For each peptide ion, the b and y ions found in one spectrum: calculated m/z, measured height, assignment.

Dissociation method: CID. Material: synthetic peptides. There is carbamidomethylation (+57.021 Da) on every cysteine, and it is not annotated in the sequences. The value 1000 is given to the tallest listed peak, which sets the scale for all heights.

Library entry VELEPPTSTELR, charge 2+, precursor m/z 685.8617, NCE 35
```text
229.118; 68 <b2>
288.203; 9 <y2>
342.202; 81 <b3>
353.690; 1 <y6(2+)>
402.217; 10 <y7(2+)>
417.246; 9 <y3>
450.743; 390 <y8(2+)>
471.245; 332 <b4>
515.264; 7 <y9(2+)>
518.293; 8 <y4>
568.298; 11 <b5>
571.806; 133 <y10(2+)>
605.325; 12 <y5>
636.328; 12 <y11(2+)>
665.350; 5 <b6>
706.373; 6 <y6>
766.398; 7 <b7>
803.426; 34 <y7>
853.430; 7 <b8>
900.479; 1000 <y8>
954.478; 5 <b9>
1029.521; 79 <y9>
1083.520; 5 <b10>
1142.605; 61 <y10>
1196.604; 6 <b11>
```

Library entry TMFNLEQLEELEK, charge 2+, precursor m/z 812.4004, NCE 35
```text
233.095; 17 <b2>
276.155; 47 <y2>
380.164; 56 <b3>
389.239; 104 <y3>
494.207; 49 <b4>
509.259; 1 <y8(2+)>
518.282; 309 <y4>
565.801; 9 <y9(2+)>
607.291; 246 <b5>
647.325; 377 <y5>
696.356; 903 <y11(2+)>
736.333; 101 <b6>
760.409; 277 <y6>
761.877; 44 <y12(2+)>
864.392; 75 <b7>
888.467; 399 <y7>
977.476; 137 <b8>
1017.510; 1000 <y8>
1106.519; 140 <b9>
1130.594; 323 <y9>
1235.561; 122 <b10>
1244.637; 362 <y10>
1348.645; 89 <b11>
1391.705; 356 <y11>
1477.688; 167 <b12>
1522.746; 2 <y12>
```

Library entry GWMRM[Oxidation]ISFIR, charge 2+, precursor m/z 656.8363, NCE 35
```text
244.108; 62 <b2>
288.203; 26 <y2>
318.197; 11 <y5(2+)>
339.646; 16 <b5(2+)>
375.149; 21 <b3>
391.715; 9 <y6(2+)>
396.188; 41 <b6(2+)>
435.271; 59 <y3>
513.238; 198 <b8(2+)>
522.303; 273 <y4>
531.250; 119 <b4>
535.286; 64 <y8(2+)>
569.780; 62 <b9(2+)>
628.326; 1000 <y9(2+)>
635.388; 302 <y5>
678.285; 23 <b5>
782.423; 102 <y6>
791.369; 53 <b6>
878.401; 63 <b7>
938.524; 12 <y7>
1025.470; 109 <b8>
1069.565; 9 <y8>
1138.554; 202 <b9>
1255.644; 1 <y9>
```

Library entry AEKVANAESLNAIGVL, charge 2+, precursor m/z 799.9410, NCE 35
```text
231.170; 8 <y2>
288.192; 37 <y3>
329.182; 46 <b3>
401.276; 63 <y4>
407.209; 2 <b8(2+)>
428.250; 73 <b4>
450.725; 3 <b9(2+)>
472.313; 30 <y5>
499.287; 162 <b5>
507.267; 5 <b10(2+)>
564.288; 14 <b11(2+)>
586.356; 93 <y6>
599.807; 75 <b12(2+)>
613.330; 158 <b6>
656.349; 204 <b13(2+)>
684.367; 287 <b7>
684.859; 287 <b14(2+)>
699.440; 93 <y7>
734.394; 1000 <b15(2+)>
764.422; 12 <y15(2+)>
786.472; 89 <y8>
813.410; 216 <b8>
900.442; 68 <b9>
915.515; 83 <y9>
986.552; 59 <y10>
1013.526; 193 <b10>
1100.595; 80 <y11>
1127.569; 115 <b11>
1171.632; 38 <y12>
1198.606; 191 <b12>
1270.700; 26 <y13>
1311.690; 324 <b13>
1368.712; 73 <b14>
1398.795; 3 <y14>
1467.780; 4 <b15>
```

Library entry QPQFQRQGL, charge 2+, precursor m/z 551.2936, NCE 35
```text
189.123; 110 <y2>
226.119; 11 <b2>
301.174; 17 <y5(2+)>
317.182; 134 <y3>
354.177; 6 <b3>
393.206; 56 <b6(2+)>
438.738; 269 <y7(2+)>
457.236; 129 <b7(2+)>
473.283; 1000 <y4>
485.746; 249 <b8(2+)>
487.264; 42 <y8(2+)>
501.246; 60 <b4>
601.342; 487 <y5>
629.304; 10 <b5>
748.410; 349 <y6>
785.405; 11 <b6>
876.469; 68 <y7>
913.464; 1 <b7>
970.485; 90 <b8>
973.521; 1 <y8>
```

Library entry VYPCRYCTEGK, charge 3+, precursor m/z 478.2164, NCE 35
```text
147.113; 3 <y1>
167.092; 1 <y3(2+)>
204.134; 6 <y2>
217.616; 1 <y4(2+)>
263.139; 95 <b2>
333.177; 1 <y3>
338.665; 2 <b5(2+)>
360.192; 1 <b3>
379.163; 4 <y6(2+)>
420.197; 2 <b6(2+)>
434.225; 2 <y4>
457.213; 4 <y7(2+)>
500.212; 1 <b7(2+)>
520.222; 1 <b4>
537.229; 4 <y8(2+)>
550.736; 1 <b8(2+)>
585.755; 1000 <y9(2+)>
615.258; 7 <b9(2+)>
667.287; 12 <y10(2+)>
676.324; 1 <b5>
757.319; 2 <y6>
839.387; 1 <b6>
```

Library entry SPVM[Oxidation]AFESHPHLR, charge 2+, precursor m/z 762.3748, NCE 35
```text
284.160; 29 <b3>
288.203; 45 <y2>
425.262; 51 <y3>
431.196; 76 <b4>
438.228; 48 <y7(2+)>
502.233; 73 <b5>
522.315; 1000 <y4>
547.281; 106 <y9(2+)>
550.247; 14 <b10(2+)>
618.777; 38 <b11(2+)>
620.798; 262 <y10(2+)>
649.301; 73 <b6>
659.374; 269 <y5>
670.332; 179 <y11(2+)>
675.319; 80 <b12(2+)>
746.406; 291 <y6>
778.344; 50 <b7>
865.376; 35 <b8>
875.448; 221 <y7>
1002.435; 344 <b9>
1022.517; 245 <y8>
1093.554; 233 <y9>
1099.488; 22 <b10>
1236.547; 103 <b11>
1240.589; 90 <y10>
1339.658; 19 <y11>
1349.631; 89 <b12>
```

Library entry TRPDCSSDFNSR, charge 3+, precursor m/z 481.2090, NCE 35
```text
175.119; 39 <y1>
178.108; 5 <b3(2+)>
235.622; 7 <b4(2+)>
258.156; 265 <b2>
262.135; 249 <y4(2+)>
262.151; 249 <y2>
315.637; 342 <b5(2+)>
319.648; 170 <y5(2+)>
355.209; 23 <b3>
359.153; 898 <b6(2+)>
363.164; 397 <y6(2+)>
376.194; 497 <y3>
402.669; 857 <b7(2+)>
406.680; 225 <y7(2+)>
460.182; 998 <b8(2+)>
486.696; 11 <y8(2+)>
523.262; 834 <y4>
533.717; 407 <b9(2+)>
544.209; 9 <y9(2+)>
590.738; 216 <b10(2+)>
592.735; 509 <y10(2+)>
630.266; 221 <b5>
638.289; 1000 <y5>
670.786; 13 <y11(2+)>
717.298; 257 <b6>
725.321; 578 <y6>
804.331; 97 <b7>
812.353; 159 <y7>
919.357; 62 <b8>
1066.426; 1 <b9>
```

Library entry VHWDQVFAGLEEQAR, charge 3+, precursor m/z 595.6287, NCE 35
```text
175.119; 33 <y1>
212.111; 4 <b3(2+)>
237.135; 6 <b2>
246.156; 88 <y2>
252.132; 5 <y4(2+)>
316.654; 44 <y5(2+)>
333.653; 1 <b5(2+)>
373.196; 74 <y6(2+)>
374.215; 181 <y3>
383.188; 36 <b6(2+)>
401.706; 112 <y7(2+)>
423.214; 3 <b3>
437.225; 102 <y8(2+)>
456.722; 176 <b7(2+)>
492.240; 326 <b8(2+)>
503.257; 457 <y4>
510.759; 145 <y9(2+)>
520.751; 284 <b9(2+)>
538.241; 40 <b4>
560.293; 39 <y10(2+)>
577.293; 1000 <b10(2+)>
624.323; 8 <y11(2+)>
632.300; 645 <y5>
641.814; 415 <b11(2+)>
666.299; 43 <b5>
681.836; 4 <y12(2+)>
706.336; 252 <b12(2+)>
745.384; 101 <y6>
765.368; 170 <b6>
770.365; 391 <b13(2+)>
774.876; 34 <y13(2+)>
802.405; 382 <y7>
805.884; 407 <b14(2+)>
843.405; 2 <y14(2+)>
873.442; 159 <y8>
912.436; 96 <b7>
983.473; 130 <b8>
1020.511; 28 <y9>
1040.495; 176 <b9>
1119.579; 2 <y10>
1153.579; 42 <b10>
1282.621; 4 <b11>
```

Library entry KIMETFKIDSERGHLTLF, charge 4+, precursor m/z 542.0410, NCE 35
```text
166.086; 81 <y1>
187.117; 13 <b3(2+)>
242.186; 6 <b2>
279.170; 119 <y2>
293.498; 1 <b7(3+)>
302.162; 2 <b5(2+)>
331.193; 2 <b8(3+)>
344.195; 2 <y6(2+)>
369.535; 3 <b9(3+)>
373.227; 3 <b3>
380.218; 9 <y3>
392.200; 4 <y10(3+)>
422.245; 8 <y7(2+)>
439.744; 10 <b7(2+)>
441.560; 2 <b11(3+)>
472.593; 153 <y12(3+)>
486.767; 14 <y8(2+)>
493.594; 50 <b12(3+)>
502.269; 13 <b4>
521.616; 20 <y13(3+)>
530.283; 50 <y9(2+)>
553.799; 48 <b9(2+)>
555.298; 41 <y14(3+)>
558.287; 61 <b14(3+)>
587.796; 34 <y10(2+)>
598.312; 6 <y15(3+)>
603.317; 11 <b5>
630.361; 1000 <y5>
641.993; 42 <y16(3+)>
644.338; 26 <y11(2+)>
661.837; 624 <b11(2+)>
687.382; 5 <y6>
708.386; 18 <y12(2+)>
739.887; 8 <b12(2+)>
750.385; 13 <b6>
768.398; 3 <b13(2+)>
781.920; 6 <y13(2+)>
832.444; 4 <y14(2+)>
836.927; 30 <b14(2+)>
843.484; 3 <y7>
878.480; 7 <b7>
893.469; 10 <b15(2+)>
896.965; 13 <y15(2+)>
943.993; 21 <b16(2+)>
962.485; 2 <y16(2+)>
972.526; 1 <y8>
991.565; 1 <b8>
1000.535; 1 <b17(2+)>
1019.027; 1 <y17(2+)>
1059.558; 1 <y9>
1106.591; 2 <b9>
1174.585; 1 <y10>
1193.623; 1 <b10>
1287.669; 1 <y11>
1322.666; 1 <b11>
1535.789; 1 <b13>
```

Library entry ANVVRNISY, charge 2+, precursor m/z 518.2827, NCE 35
```text
182.081; 343 <y1>
186.087; 194 <b2>
269.113; 685 <y2>
285.156; 224 <b3>
326.674; 4 <y5(2+)>
327.688; 4 <b6(2+)>
376.208; 37 <y6(2+)>
382.197; 20 <y3>
384.224; 139 <b4>
384.230; 139 <b7(2+)>
425.743; 61 <y7(2+)>
427.746; 521 <b8(2+)>
482.764; 33 <y8(2+)>
496.240; 55 <y4>
540.325; 84 <b5>
652.341; 281 <y5>
654.368; 45 <b6>
751.410; 519 <y6>
767.452; 1000 <b7>
850.478; 190 <y7>
854.484; 660 <b8>
964.521; 2 <y8>
```

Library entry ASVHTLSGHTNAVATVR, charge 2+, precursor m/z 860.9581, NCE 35
```text
258.145; 3 <b3>
274.187; 14 <y2>
375.235; 44 <y3>
377.198; 16 <b8(2+)>
395.204; 86 <b4>
416.238; 6 <y8(2+)>
445.728; 4 <b9(2+)>
446.272; 133 <y4>
496.251; 142 <b5>
513.278; 6 <y10(2+)>
545.341; 82 <y5>
553.273; 6 <b11(2+)>
588.791; 15 <b12(2+)>
609.336; 114 <b6>
613.336; 12 <y12(2+)>
616.378; 81 <y6>
638.326; 6 <b13(2+)>
663.860; 76 <y13(2+)>
673.844; 11 <b14(2+)>
696.367; 136 <b7>
724.368; 30 <b15(2+)>
730.421; 146 <y7>
732.389; 520 <y14(2+)>
753.389; 95 <b8>
781.924; 142 <y15(2+)>
825.440; 92 <y16(2+)>
831.468; 310 <y8>
890.448; 119 <b9>
968.527; 305 <y9>
991.496; 62 <b10>
1025.549; 582 <y10>
1105.538; 45 <b11>
1112.581; 1000 <y11>
1176.576; 61 <b12>
1225.665; 447 <y12>
1275.644; 152 <b13>
1326.712; 379 <y13>
1346.681; 69 <b14>
1447.729; 16 <b15>
1463.771; 20 <y14>
1546.797; 56 <b16>
1562.840; 1 <y15>
```

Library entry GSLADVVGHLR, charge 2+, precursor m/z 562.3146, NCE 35
```text
175.119; 38 <y1>
258.145; 80 <b3>
288.203; 105 <y2>
291.180; 14 <y5(2+)>
329.182; 67 <b4>
340.714; 38 <y6(2+)>
398.227; 99 <y7(2+)>
425.262; 215 <y3>
433.746; 292 <y8(2+)>
444.209; 87 <b5>
475.259; 6 <b10(2+)>
482.283; 1000 <y4>
490.288; 320 <y9(2+)>
533.804; 45 <y10(2+)>
543.277; 213 <b6>
581.352; 938 <y5>
642.346; 118 <b7>
680.420; 403 <y6>
699.367; 32 <b8>
795.447; 649 <y7>
836.426; 102 <b9>
866.484; 326 <y8>
949.510; 109 <b10>
979.568; 19 <y9>
```

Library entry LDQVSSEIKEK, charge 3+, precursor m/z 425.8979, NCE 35
```text
147.113; 8 <y1>
229.118; 182 <b2>
259.171; 40 <y4(2+)>
276.155; 7 <y2>
323.692; 5 <y5(2+)>
357.177; 62 <b3>
367.208; 44 <y6(2+)>
404.250; 16 <y3>
410.724; 244 <y7(2+)>
456.245; 31 <b4>
460.258; 346 <y8(2+)>
500.769; 3 <b9(2+)>
517.334; 33 <y4>
524.288; 1000 <y9(2+)>
543.277; 8 <b5>
565.290; 19 <b10(2+)>
581.801; 922 <y10(2+)>
630.309; 2 <b6>
646.377; 11 <y5>
733.409; 16 <y6>
759.352; 8 <b7>
820.441; 33 <y7>
872.436; 3 <b8>
919.509; 7 <y8>
1000.531; 1 <b9>
```